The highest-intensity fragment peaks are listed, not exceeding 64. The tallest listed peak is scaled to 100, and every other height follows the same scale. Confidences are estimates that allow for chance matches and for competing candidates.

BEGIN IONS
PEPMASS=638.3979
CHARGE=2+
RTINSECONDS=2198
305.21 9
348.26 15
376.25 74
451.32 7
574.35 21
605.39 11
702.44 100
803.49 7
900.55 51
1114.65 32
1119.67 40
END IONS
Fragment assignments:
- 451.32: y1 +K(tmtpro)
- 605.39: y3 +PG
- 702.44: y4 +P
- 803.49: y5 +T
- 900.55: y6 +P
- 376.25: b1 +(tmtpro)-A
- 574.35: b3 +PT
- 348.26: a1
- 305.21: cleaved tag
Rank 1: (tmtpro)-APTPPGK(tmtpro) (prob. 0.99)
Chemical formula: C46[13C]14H100N10[15N]4O15
Calculated mass: 1274.7844 Da
Error: -2.4 ppm
Bonds covered: 5 of 6
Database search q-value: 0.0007
Precursor neutral mass: 1274.781 Da
Residues the ladder does not order: P5-G6

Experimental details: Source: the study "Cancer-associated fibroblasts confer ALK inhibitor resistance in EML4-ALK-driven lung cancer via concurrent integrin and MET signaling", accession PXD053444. Organism(s): Homo sapiens. Digestion was done with trypsin. Data were collected on Q Exactive.